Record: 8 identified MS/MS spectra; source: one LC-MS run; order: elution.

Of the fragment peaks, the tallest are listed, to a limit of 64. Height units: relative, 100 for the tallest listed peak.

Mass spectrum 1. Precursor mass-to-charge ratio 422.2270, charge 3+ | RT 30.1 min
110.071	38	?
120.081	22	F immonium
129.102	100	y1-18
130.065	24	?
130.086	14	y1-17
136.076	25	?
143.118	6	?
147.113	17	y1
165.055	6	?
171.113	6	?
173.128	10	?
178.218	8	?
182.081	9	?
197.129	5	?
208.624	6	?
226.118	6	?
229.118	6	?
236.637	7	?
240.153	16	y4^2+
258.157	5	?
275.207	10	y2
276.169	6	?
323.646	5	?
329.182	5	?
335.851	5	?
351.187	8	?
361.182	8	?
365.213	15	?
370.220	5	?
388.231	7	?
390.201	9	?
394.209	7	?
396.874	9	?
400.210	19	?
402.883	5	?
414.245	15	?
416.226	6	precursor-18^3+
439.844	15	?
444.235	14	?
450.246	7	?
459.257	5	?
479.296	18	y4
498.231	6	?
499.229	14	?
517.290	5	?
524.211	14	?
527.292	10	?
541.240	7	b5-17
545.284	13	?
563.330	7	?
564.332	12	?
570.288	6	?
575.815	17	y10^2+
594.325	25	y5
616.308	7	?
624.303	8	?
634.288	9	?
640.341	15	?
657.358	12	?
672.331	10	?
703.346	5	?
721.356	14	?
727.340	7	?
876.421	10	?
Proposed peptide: NGERTLDGFKK (very high)
Elemental formula: C54H89N17O18
Calculated mass: 1263.6571 Da
Protein match: Protein disulfide-isomerase (P4HB, P07237)
Observed mass: 1263.659 Da

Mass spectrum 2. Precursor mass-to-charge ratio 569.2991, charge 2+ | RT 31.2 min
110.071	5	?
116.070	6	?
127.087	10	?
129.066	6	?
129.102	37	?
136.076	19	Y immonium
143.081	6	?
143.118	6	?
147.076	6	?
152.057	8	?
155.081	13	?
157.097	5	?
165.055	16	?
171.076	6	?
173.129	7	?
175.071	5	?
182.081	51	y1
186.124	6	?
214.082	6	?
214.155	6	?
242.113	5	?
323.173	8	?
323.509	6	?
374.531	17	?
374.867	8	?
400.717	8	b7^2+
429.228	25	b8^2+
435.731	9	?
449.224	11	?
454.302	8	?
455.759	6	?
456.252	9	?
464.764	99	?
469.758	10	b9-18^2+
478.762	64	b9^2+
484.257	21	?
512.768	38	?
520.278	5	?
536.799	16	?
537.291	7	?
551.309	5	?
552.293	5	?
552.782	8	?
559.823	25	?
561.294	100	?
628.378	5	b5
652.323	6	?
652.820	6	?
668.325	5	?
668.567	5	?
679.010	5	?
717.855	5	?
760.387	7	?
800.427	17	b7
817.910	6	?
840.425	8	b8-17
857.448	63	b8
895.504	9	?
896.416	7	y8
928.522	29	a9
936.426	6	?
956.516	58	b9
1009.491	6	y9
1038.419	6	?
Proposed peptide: KLRTEGDGVY (very high)
Elemental formula: C49H80N14O17
Calculated mass: 1136.5826 Da
Protein match: Haptoglobin (HP, P00738)
Observed mass: 1136.584 Da

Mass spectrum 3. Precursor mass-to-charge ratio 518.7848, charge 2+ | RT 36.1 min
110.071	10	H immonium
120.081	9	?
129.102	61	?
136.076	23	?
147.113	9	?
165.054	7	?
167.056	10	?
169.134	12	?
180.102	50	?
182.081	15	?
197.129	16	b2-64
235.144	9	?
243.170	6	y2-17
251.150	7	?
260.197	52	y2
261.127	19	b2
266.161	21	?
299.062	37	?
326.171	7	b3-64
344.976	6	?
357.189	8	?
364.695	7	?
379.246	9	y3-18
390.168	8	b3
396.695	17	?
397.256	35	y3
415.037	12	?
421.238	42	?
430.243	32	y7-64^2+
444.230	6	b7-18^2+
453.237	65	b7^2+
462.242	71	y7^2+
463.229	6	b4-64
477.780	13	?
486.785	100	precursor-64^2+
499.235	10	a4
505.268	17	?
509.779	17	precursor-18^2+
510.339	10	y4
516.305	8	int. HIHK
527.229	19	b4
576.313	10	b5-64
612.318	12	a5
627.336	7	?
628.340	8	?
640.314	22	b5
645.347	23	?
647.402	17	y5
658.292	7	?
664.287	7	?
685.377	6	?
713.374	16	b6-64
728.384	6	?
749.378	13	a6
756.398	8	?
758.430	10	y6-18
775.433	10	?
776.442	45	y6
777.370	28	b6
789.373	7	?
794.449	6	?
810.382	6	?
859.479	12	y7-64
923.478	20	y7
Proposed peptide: LM[+15.9949]EHIHKL (very high)
Elemental formula: C46H77N13O12S
Calculated mass: 1035.5535 Da
Protein match: Large ribosomal subunit protein eL19 (RPL19, P84098)
Observed mass: 1035.555 Da

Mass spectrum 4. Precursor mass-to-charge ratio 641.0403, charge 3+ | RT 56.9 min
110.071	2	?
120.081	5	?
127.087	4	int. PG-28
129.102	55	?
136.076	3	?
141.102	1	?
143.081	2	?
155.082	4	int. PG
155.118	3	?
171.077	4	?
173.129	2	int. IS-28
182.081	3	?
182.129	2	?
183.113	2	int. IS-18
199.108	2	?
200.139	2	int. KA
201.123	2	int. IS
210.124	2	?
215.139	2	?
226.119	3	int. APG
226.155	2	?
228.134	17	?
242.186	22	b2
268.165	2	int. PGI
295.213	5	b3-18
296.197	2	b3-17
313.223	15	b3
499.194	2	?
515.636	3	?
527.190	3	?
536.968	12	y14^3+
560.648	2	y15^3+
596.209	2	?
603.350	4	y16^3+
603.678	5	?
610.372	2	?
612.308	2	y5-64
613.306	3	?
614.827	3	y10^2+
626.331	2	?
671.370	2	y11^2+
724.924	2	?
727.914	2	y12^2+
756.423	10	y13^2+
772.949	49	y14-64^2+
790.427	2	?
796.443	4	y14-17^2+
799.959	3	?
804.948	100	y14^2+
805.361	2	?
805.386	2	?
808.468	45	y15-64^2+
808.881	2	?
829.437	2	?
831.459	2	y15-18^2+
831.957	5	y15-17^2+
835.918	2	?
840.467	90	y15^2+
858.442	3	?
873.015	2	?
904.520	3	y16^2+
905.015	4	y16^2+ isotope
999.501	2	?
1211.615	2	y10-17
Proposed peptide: LKAPGIIPRISVREPM[+15.9949]Q (high)
Elemental formula: C85H149N25O23S
Calculated mass: 1920.0979 Da
Protein match: ATP synthase F(1) complex subunit alpha, mitochondrial (ATP5F1A, P25705)
Observed mass: 1920.099 Da

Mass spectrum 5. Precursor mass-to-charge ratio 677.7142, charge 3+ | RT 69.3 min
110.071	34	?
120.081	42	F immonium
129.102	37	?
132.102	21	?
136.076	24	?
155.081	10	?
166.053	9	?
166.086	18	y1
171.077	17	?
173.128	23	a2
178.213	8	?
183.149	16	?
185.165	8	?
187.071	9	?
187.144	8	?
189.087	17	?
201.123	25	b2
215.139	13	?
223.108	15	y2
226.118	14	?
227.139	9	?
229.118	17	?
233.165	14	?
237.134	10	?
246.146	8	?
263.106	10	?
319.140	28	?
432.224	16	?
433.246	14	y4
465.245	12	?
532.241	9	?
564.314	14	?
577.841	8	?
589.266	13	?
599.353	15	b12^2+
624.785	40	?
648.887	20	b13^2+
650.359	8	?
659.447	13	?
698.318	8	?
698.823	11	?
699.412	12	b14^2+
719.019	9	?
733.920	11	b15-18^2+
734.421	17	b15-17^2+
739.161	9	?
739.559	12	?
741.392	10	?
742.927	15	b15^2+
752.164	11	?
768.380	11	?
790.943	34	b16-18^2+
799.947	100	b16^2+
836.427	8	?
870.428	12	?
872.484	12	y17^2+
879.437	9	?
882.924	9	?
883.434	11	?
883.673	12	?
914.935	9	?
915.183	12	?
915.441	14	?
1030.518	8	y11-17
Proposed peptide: SISKALVERGGVVTSNPLGF (high)
Elemental formula: C90H151N25O28
Calculated mass: 2030.1160 Da
Protein match: Very long-chain specific acyl-CoA dehydrogenase, mitochondrial (ACADVL, P49748)
Observed mass: 2030.121 Da

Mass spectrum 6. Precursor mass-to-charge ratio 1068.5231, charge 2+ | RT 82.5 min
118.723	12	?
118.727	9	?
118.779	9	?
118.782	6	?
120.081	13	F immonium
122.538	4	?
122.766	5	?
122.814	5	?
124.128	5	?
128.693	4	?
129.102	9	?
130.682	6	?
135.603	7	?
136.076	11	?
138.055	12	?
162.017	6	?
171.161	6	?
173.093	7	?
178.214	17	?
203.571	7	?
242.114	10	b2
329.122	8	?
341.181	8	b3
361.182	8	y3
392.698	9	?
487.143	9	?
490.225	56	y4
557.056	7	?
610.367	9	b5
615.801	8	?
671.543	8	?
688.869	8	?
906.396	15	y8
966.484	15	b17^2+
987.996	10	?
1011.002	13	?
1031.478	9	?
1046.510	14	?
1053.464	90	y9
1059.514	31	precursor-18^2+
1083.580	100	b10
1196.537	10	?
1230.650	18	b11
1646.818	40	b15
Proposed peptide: [+42.0106]-AQVLRGTVTDFPGFDERAD (high)
Elemental formula: C93H142N26O32
Calculated mass: 2135.0283 Da
Protein match: Annexin A5 (ANXA5, P08758)
Observed mass: 2135.032 Da

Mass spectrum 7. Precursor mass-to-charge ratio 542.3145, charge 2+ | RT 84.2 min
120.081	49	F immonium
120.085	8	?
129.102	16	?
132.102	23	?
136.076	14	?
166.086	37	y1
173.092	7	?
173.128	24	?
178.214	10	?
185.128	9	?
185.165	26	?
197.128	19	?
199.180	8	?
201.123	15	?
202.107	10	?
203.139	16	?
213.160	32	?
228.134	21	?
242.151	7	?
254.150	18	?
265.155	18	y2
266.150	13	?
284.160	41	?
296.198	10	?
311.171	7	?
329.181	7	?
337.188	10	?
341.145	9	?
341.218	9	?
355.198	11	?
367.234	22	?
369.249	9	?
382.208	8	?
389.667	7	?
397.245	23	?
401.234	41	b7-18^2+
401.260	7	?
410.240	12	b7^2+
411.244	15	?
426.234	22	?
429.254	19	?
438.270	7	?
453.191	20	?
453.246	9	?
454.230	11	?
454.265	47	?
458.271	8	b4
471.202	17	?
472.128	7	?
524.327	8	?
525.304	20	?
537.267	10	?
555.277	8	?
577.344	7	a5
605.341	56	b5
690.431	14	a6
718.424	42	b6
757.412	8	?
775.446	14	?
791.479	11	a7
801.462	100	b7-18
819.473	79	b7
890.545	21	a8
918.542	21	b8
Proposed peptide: RLTSFITVF (high)
Elemental formula: C52H82N12O13
Calculated mass: 1082.6124 Da
Protein match: Cullin-2 (CUL2, Q13617)
Observed mass: 1082.614 Da

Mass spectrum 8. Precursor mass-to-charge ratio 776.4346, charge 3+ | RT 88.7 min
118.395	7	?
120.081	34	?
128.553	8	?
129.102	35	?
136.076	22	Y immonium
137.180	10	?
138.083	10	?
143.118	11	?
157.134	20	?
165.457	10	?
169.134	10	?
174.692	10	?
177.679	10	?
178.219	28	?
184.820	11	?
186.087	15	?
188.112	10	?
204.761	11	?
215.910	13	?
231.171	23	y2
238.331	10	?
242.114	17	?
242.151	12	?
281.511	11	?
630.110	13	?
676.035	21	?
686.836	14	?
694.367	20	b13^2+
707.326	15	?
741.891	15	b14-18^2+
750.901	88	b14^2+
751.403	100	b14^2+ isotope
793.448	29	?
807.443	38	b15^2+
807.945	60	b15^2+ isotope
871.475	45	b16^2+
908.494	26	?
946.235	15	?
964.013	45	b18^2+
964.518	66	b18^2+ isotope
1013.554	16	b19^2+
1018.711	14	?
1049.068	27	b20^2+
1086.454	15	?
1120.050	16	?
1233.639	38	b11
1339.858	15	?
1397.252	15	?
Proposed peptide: [+42.0106]-ASWAKGRSYLAPGLLQGQVAIV (high)
Elemental formula: C107H171N29O29
Calculated mass: 2326.2798 Da
Protein match: Peroxisomal trans-2-enoyl-CoA reductase (PECR, Q9BY49)
Observed mass: 2326.282 Da

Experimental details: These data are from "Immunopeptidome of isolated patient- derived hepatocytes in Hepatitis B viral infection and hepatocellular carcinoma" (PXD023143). Species of origin: Homo sapiens. Digestion enzyme: none used. Setup: Orbitrap Fusion Lumos, HCD.